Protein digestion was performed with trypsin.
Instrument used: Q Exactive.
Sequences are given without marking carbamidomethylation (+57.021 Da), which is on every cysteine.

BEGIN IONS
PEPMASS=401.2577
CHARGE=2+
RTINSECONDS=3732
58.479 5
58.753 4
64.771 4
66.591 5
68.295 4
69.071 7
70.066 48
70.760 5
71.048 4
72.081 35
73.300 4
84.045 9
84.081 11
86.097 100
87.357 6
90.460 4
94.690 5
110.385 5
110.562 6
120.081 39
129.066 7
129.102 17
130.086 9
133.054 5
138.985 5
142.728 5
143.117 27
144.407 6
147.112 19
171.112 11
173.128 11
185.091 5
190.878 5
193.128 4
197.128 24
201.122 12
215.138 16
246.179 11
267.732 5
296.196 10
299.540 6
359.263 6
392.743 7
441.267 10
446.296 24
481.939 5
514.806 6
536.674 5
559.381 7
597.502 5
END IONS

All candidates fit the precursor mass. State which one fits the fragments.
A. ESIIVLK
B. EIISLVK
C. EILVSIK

The answer is EIISLVK, option B.

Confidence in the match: high, 98%
What each peak is:
imm. V: 72.081
imm. E-H2O: 84.045
imm. K-NH3: 84.081
imm. L/I: 86.097
y1-H2O: 129.102
y1-NH3: 130.086
y1: 147.112
a2: 215.138
y2: 246.179
y3: 359.263
precursor-NH3^2: 392.743
y4: 446.296
y5: 559.381